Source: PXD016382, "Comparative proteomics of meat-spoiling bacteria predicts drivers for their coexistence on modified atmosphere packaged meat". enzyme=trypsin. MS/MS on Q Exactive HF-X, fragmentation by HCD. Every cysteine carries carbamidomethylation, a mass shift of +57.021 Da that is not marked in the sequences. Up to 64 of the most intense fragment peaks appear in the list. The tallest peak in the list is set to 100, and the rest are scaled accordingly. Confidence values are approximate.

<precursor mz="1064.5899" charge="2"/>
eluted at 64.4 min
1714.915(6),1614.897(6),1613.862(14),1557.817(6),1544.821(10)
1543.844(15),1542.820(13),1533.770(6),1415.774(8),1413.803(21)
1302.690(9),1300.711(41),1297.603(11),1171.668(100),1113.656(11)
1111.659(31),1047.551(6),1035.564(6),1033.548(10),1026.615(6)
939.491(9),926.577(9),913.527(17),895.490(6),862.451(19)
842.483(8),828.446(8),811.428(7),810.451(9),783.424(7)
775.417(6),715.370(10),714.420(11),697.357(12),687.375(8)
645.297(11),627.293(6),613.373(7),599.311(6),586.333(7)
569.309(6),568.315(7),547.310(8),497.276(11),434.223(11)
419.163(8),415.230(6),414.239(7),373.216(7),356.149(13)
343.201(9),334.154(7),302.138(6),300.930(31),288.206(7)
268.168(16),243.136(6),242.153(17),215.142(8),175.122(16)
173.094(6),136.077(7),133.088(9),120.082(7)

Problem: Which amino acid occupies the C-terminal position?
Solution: R (arginine).

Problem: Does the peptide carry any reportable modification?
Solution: No modification to report.

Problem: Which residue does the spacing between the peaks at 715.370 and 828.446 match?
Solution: The separation is 113.076, consistent with leucine or isoleucine (L/I) at residue mass 113.084.

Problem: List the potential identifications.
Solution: ATLQTAELEPVISEVLMQR, 0.99

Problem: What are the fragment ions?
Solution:
- 173.094: b_2
- 175.122: y_1
- 215.142: int(TL)
- 242.153: int(LQ)
- 243.136: int(EL)
- 268.168: b_3-H2O
- 302.138: int(TAE)
- 343.201: int(TLQ)
- 414.239: b_4
- 434.223: y_3
- 497.276: b_5-H2O
- 547.310: y_4
- 568.315: b_6-H2O
- 569.309: b_6-NH3
- 586.333: y_10²⁺
- 687.375: a_7
- 697.357: b_7-H2O
- 715.370: b_7
- 775.417: y_6
- 810.451: b_8-H2O
- 811.428: b_8-NH3
- 828.446: b_8
- 862.451: y_7
- 939.491: b_9-H2O
- 1171.668: y_10
- 1300.711: y_11
- 1413.803: y_12
- 1542.820: y_13
- 1613.862: y_14
- 1714.915: y_15

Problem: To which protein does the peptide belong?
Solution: Release factor glutamine methyltransferase (prmC, A0A1D2LSR5, Brochothrix thermosphacta), residues 12 to 30.

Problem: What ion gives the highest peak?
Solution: m/z 1171.668 is y_10: the last 10 residues (PVISEVLMQR), charge 1+.